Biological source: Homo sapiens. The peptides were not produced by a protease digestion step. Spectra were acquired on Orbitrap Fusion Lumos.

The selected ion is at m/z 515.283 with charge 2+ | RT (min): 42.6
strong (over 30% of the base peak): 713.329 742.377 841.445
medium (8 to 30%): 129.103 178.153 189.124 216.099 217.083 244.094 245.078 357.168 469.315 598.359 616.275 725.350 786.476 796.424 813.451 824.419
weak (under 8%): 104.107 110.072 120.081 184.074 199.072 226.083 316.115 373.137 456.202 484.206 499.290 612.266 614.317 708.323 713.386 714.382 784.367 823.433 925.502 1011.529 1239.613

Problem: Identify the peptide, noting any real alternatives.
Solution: {"NEEKLQVVA": "almost certain"}

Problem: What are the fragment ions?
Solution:
- b7, 841.45
- b6, 742.38
- a7, 813.45
- y2, 189.12
- b6-NH3, 725.35
- b7-NH3, 824.42
- b2, 244.09
- a2, 216.10
- y7, 786.48
- int(KLQV), 469.32
- b5, 614.32
- b7-H2O, 823.43
- a6, 714.38
- b2-H2O, 226.08
- int(EKLQ), 499.29
- b3, 373.14
- b4-NH3, 484.21
Likely also present: DEAPPEHSF [z=2] - b2 245.08, b3 316.12, y5 616.28, y6 713.33, y7 784.37